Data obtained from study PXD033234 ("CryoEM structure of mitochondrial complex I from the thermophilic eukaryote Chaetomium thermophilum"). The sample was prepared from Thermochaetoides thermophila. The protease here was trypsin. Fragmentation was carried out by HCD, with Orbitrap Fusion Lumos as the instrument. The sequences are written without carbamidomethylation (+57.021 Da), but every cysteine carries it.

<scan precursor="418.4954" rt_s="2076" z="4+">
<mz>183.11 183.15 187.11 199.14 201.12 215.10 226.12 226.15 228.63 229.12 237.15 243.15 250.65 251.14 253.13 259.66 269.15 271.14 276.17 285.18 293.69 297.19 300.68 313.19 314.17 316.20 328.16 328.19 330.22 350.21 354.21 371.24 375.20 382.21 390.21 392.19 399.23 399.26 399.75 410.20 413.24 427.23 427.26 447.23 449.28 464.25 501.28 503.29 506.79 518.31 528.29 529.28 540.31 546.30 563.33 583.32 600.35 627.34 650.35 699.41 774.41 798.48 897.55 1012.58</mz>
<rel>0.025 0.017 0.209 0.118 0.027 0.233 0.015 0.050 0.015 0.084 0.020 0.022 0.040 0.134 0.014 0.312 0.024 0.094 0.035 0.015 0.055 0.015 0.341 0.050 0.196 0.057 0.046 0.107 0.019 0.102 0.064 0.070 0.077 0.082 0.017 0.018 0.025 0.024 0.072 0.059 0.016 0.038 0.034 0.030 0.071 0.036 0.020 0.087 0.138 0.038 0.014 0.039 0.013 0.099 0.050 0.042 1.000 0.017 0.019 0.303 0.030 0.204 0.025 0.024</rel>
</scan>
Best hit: FKNGVLDVVVPKAER [high]
Modified residues: none | Bond coverage: 11 of 14 | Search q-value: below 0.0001 | Protein match: Putative heat shock protein (CTHT_0042100, G0SAF6) | Location: 171-185 | Order not shown by the fragments: F1-K2, A13-R15
What each peak is: 600.35 y5; 300.68 y5^2; 699.41 y6; 215.10 int(DV); 187.11 int(DV-CO); 798.48 y7; 314.17 int(DVV); 506.79 y9^2; 199.14 int(VV); 328.19 int(VLD); 350.21 y6^2; 546.30 b5; 271.14 int(NGV); 503.29 y4; 229.12 int(LD); 375.20 y3; 399.75 y7^2; 449.28 y8^2; 563.33 y10^2; 226.15 int(PK); 583.32 y5-NH3; 529.28 b5-NH3; 518.31 a5; 276.17 b2; 427.26 int(VLDV); 447.23 b4; 774.41 b7; 201.12 int(LD-CO); 897.55 y8; 399.23 int(KNGV); 1012.58 y9; 243.15 y4-H2O^2; 390.21 b3; 413.24 int(DVVV); 297.19 int(PKA); 528.29 b5-H2O